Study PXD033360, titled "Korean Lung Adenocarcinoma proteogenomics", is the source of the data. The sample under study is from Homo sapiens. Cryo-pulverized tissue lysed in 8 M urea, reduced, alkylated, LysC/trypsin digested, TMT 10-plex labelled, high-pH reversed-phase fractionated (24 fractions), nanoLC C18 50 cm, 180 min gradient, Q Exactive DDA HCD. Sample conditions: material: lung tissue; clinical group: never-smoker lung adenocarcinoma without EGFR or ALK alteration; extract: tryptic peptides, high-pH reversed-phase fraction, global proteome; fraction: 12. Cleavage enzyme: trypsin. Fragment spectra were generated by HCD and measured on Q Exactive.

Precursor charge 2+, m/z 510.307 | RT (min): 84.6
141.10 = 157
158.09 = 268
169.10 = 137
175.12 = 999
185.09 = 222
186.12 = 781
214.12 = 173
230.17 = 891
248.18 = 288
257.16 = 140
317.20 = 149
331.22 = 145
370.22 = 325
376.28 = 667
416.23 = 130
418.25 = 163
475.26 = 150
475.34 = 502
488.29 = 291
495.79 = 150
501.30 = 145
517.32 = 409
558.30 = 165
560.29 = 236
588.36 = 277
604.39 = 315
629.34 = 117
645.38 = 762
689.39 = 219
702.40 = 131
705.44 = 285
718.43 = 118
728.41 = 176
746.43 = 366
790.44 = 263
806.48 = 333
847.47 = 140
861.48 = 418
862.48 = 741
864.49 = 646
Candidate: (tmt)-TSVAGTVR 99%
PTMs: a TMT 6/10/11-plex tag on the N-terminus
Chemical formula: C40[13C]4H79N12[15N]O14
Matched intensity: 39%
Cleavages seen: 7 of 7
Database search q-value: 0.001
Source protein: NAD-dependent protein deacetylase sirtuin-1 (SIRT1, Q96EB6)
Position in protein: 614-621
Observed mass: 1018.599 Da
Peak assignments: 158.09 [y1-NH3], 175.12 [y1], 230.17 [cleaved tag], 257.16 [y2-NH3], 331.22 [b1], 418.25 [b2], 501.30 [prec-H2O 2+], 517.32 [b3], 588.36 [b4], 645.38 [b5], 689.39 [y7], 718.43 [a6], 728.41 [b6-H2O], 746.43 [b6]